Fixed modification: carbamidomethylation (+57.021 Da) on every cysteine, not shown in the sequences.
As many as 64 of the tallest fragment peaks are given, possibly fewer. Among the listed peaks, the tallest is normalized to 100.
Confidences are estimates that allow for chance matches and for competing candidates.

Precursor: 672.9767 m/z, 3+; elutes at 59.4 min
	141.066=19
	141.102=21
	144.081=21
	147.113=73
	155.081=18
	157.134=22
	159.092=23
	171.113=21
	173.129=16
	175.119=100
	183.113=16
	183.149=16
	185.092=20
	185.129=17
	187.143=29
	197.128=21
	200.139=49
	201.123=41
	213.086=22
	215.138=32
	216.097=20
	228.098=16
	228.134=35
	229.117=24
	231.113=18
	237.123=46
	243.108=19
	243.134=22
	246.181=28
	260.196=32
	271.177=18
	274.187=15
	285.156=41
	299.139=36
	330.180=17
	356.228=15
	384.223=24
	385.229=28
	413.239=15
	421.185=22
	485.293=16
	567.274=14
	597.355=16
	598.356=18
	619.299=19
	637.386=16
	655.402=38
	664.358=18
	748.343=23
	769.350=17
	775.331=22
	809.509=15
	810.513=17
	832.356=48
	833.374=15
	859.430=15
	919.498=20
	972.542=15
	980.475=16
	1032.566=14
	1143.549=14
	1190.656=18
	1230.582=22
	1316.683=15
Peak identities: 147.11 y1, 421.19 y4, 775.33 y7, 832.36 y8, 833.37 y16(2+), 237.12 a2
Best candidate: TYSVGVCTFAVGPEQGGCK, probability 90%
Formula: C86H133N23O29S2
Theoretical neutral mass: 2015.9081 Da
Error: +0.1 ppm
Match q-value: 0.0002

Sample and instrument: Sample species: Homo sapiens. Conditions of this sample: strain: HBLAK; material: cultured cells; genotype: empty vector control; health: benign urothelial; medium: CnT-Prime epithelial culture medium. Proteolysis: trypsin. The measurements used Q Exactive as the mass spectrometer and HCD for fragmentation.